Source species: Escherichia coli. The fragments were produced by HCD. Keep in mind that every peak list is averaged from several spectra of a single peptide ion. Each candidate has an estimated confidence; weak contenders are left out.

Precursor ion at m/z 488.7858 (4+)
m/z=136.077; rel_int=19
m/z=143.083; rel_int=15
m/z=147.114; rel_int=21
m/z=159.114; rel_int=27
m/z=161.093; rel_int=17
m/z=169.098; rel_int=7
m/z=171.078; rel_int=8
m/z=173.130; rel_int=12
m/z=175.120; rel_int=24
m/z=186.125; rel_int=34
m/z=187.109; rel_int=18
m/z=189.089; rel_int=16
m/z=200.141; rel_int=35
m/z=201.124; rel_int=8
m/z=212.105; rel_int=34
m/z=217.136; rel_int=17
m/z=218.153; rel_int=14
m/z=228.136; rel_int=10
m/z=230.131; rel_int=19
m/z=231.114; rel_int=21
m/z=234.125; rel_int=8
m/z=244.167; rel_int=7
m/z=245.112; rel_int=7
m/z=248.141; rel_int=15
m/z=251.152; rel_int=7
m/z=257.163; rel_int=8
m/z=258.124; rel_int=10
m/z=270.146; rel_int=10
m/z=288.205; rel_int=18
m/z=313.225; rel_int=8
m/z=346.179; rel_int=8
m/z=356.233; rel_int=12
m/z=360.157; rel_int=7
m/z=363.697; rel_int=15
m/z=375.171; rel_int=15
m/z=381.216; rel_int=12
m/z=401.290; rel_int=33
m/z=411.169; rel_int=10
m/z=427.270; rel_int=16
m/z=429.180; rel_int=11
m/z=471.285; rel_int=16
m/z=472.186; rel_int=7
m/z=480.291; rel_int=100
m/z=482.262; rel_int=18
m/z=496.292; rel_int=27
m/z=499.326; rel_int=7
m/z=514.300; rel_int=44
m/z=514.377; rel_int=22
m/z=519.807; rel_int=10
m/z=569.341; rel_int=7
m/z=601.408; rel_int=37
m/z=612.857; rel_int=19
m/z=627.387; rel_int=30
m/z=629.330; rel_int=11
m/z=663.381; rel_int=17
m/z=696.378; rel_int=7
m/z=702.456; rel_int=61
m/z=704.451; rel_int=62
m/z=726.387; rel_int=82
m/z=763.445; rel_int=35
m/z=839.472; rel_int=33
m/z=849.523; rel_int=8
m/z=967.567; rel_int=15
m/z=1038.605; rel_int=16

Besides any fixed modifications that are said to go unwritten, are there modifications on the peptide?
No, none.

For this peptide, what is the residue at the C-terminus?
It is lysine (K).

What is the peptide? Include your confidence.
KGAVASLTSVAKLPFTYAK
Chance of being right: 0.99

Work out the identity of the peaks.
726.387 -> y6, 514.300 -> b6, 763.445 -> y14^2, 200.141 -> y2-H2O, 186.125 -> b2, 839.472 -> y7, 627.387 -> b7, 159.114 -> SV-CO internal, 496.292 -> b6-H2O, 147.114 -> y1, 136.077 -> imm Y, 612.857 -> y11^2, 482.262 -> y4, 187.109 -> SV internal, 663.381 -> y12^2, 161.093 -> TS-CO internal, 427.270 -> b5, 1038.605 -> y9, 189.089 -> TS internal, 967.567 -> y8, 363.697 -> y6^2, 218.153 -> y2, 381.216 -> y3, 356.233 -> b4, 629.330 -> y5, 228.136 -> GAV internal, 519.807 -> y9^2, 171.078 -> TS-H2O internal, 257.163 -> b3, 313.225 -> AKL internal, 201.124 -> y2-NH3, 346.179 -> PFT internal, 569.341 -> y10^2, 169.098 -> b2-NH3

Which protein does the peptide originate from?
PFL-like enzyme TdcE (tdcE, P42632), residues 647 to 665.

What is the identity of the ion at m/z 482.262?
The peak at m/z 482.262 is y4: the last 4 residues (TYAK), charge 1+.